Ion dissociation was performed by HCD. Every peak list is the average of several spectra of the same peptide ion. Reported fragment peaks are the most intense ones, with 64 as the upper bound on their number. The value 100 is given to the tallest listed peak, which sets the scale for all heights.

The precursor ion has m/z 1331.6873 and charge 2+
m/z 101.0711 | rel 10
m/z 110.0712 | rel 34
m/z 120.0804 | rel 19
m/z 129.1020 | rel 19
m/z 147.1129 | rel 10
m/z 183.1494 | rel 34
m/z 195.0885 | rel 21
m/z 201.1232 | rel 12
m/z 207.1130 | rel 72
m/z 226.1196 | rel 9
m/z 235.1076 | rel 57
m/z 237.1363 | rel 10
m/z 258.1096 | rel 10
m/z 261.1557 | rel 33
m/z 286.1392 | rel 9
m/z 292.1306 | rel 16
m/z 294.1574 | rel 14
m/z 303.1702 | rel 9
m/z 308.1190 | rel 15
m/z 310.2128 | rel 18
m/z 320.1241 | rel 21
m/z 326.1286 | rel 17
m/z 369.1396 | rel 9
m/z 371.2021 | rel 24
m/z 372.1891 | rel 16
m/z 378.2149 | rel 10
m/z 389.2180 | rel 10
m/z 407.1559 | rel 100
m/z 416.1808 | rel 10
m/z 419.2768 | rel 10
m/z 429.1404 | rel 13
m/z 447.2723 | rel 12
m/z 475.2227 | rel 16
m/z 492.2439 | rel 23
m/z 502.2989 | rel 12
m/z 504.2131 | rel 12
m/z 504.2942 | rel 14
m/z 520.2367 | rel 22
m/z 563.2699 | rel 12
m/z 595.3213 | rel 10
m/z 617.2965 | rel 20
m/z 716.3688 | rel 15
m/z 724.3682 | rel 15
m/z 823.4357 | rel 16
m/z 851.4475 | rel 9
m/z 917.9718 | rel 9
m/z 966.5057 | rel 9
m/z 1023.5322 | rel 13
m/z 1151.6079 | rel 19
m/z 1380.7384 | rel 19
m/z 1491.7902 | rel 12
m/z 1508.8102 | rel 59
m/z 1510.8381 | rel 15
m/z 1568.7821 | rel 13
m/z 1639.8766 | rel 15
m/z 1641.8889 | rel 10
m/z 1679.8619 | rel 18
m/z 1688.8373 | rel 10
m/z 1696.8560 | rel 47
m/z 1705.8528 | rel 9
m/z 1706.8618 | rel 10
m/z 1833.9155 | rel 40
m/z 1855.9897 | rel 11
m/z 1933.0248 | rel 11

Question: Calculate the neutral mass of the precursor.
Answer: That works out to 2661.360 Da: (m/z − 1.00728) × 2.

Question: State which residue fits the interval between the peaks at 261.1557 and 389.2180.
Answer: Spacing 128.0623 -> glutamine (Q), residue mass 128.0586.

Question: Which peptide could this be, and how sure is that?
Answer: SFGDIPLVHGMPFISGIGIEALQNK with a sodium ion in place of a proton (+21.982 Da); the site is not settled, 99%

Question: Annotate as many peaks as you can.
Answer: 407.16 [b4], 207.11 [a2], 1508.81 [y14], 235.11 [b2], 1696.86 [y16], 1833.92 [y17], 110.07 [imm. H], 261.16 [y2], 371.20 [y3-H2O], 492.24 [a5], 520.24 [b5], 195.09 [internal HG], 320.12 [internal FGD], 617.30 [b6], 129.10 [y1-H2O], 1151.61 [y11], 120.08 [imm. F], 1679.86 [y16-NH3], 310.21 [internal PLV], 326.13 [internal HGM], 372.19 [y3-NH3], 292.13 [b3], 724.37 [y6], 1639.88 [y15], 294.16 [internal VHG], 504.29 [internal PLVHG], 1023.53 [b10], 502.30 [y4], 447.27 [internal PLVH], 1491.79 [y14-NH3], 201.12 [internal IS], 1933.02 [y18], 237.14 [internal VH], 147.11 [y1], 389.22 [y3], 101.07 [imm. Q], 966.51 [b9], 286.14 [internal GDI]